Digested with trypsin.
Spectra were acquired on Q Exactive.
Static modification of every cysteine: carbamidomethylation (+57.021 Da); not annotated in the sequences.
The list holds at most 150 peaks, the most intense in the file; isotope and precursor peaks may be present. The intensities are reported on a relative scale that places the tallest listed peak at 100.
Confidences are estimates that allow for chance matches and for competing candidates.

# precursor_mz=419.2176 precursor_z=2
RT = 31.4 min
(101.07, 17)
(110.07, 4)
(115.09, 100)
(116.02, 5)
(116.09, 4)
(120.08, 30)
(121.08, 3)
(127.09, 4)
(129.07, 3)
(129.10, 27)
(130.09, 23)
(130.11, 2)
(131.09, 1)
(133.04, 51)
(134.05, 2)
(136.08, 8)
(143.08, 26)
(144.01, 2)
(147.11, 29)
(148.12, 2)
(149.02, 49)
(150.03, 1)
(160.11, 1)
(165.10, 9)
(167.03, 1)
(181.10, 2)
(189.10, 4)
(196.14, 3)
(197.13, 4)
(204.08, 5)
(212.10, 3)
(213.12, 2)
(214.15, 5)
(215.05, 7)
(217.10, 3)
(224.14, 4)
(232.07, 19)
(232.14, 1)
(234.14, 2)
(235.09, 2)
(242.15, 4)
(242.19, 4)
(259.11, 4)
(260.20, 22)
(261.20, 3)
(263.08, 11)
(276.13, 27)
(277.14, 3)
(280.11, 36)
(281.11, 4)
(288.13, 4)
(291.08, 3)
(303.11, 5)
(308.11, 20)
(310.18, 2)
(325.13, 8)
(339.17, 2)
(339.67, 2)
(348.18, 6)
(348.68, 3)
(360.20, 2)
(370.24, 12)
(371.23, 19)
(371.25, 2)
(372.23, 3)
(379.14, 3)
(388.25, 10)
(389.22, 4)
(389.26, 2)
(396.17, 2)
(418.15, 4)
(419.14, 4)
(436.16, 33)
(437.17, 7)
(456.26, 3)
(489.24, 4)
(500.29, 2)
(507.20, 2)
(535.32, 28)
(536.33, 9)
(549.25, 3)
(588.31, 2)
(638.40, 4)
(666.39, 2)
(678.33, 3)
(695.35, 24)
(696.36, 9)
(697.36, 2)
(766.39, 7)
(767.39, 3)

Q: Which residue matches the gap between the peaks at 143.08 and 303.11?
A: The spacing of 160.03 matches cysteine (C) with carbamidomethylation, whose residue mass is 160.03.

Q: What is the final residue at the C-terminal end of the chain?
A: Lysine, K.

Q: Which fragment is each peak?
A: a2 = 115.09, imm C(cam) = 133.04, int(CF-CO) = 280.11, int(CFQ) = 436.16, imm F = 120.08, y1 = 147.11, y4 = 535.32, y1-H2O = 129.10, int(FQ) = 276.13, b2 = 143.08, y5 = 695.35, y1-NH3 = 130.09, y2 = 260.20, int(CF) = 308.11, int(AC) = 232.07, y3-NH3 = 371.23, imm Q = 101.07, y3-H2O = 370.24, y3 = 388.25, y5+i = 696.36, y4+i = 536.33, y6 = 766.39, int(CFQ)+i = 437.17, y5(2+) = 348.18, int(QL-CO) = 214.15, int(AC-CO) = 204.08, b3 = 303.11, int(FQL) = 389.22, a2+i = 116.09, y2-H2O = 242.19, int(CF-CO)+i = 281.11, int(QL) = 242.15, int(CFQL) = 549.25, int(FQ)+i = 277.14, y5-NH3 = 678.33, y3-NH3+i = 372.23, y2+i = 261.20, int(ACF) = 379.14, imm F+i = 121.08, y6+i = 767.39, y5(2+)+i = 348.68, int(ACFQ) = 507.20, imm C(cam)+i = 134.05, y5+2i = 697.36, y3-H2O+i = 371.25, y3+i = 389.26, y1+i = 148.12, y1-H2O+i = 130.11, y5-NH3(2+) = 339.67, y1-NH3+i = 131.09

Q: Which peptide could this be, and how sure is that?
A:
- AACFQLK: secure, 99%